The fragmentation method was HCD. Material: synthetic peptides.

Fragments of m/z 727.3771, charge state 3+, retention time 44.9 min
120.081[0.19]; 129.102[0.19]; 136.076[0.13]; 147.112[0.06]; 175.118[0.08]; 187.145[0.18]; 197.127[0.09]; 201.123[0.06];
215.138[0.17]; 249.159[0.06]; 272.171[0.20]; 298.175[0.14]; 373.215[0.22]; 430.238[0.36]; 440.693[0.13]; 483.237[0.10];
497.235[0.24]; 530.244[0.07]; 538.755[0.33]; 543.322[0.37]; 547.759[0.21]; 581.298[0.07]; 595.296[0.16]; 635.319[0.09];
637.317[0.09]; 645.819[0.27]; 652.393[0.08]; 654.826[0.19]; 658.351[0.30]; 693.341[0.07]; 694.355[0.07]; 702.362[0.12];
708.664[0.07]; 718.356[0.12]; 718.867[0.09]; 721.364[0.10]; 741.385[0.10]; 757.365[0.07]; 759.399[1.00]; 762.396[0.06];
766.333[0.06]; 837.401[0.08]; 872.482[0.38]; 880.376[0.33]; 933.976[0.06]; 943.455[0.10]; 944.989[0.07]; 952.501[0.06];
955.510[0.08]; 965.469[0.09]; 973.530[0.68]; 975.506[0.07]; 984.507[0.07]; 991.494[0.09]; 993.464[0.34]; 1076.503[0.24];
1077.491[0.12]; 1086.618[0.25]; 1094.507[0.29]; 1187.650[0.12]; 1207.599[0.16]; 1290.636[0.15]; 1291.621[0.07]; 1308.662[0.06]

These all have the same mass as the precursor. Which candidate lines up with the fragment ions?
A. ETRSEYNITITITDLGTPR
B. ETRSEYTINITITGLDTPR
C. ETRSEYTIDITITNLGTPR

A fits best. b and y ions matched: 21 for A, 15 for B and 8 for C.

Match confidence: high, 99%
Peak identities:
| m/z | ion |
|---|---|
| 136.076 | imm. Y |
| 175.118 | y1 |
| 187.145 | internal IT-CO |
| 197.127 | internal IT-H2O |
| 215.138 | internal IT |
| 272.171 | y2 |
| 373.215 | y3 |
| 430.238 | y4 |
| 440.693 | b7++ |
| 497.235 | b8++ |
| 538.755 | b9-H2O++ |
| 543.322 | y5 |
| 547.759 | b9++ |
| 595.296 | b10-H2O++ |
| 645.819 | b11-H2O++ |
| 654.826 | b11++ |
| 658.351 | y6 |
| 702.362 | b12-H2O++ |
| 721.364 | precursor-H2O+++ |
| 741.385 | y7-H2O |
| 759.399 | y7 |
| 766.333 | b6 |
| 872.482 | y8 |
| 880.376 | b7 |
| 955.510 | y9-H2O |
| 965.469 | a8 |
| 973.530 | y9 |
| 975.506 | y17++ |
| 993.464 | b8 |
| 1076.503 | b9-H2O |
| 1077.491 | b9-NH3 |
| 1086.618 | y10 |
| 1094.507 | b9 |
| 1187.650 | y11 |
| 1207.599 | b10 |
| 1290.636 | b11-H2O |
| 1291.621 | b11-NH3 |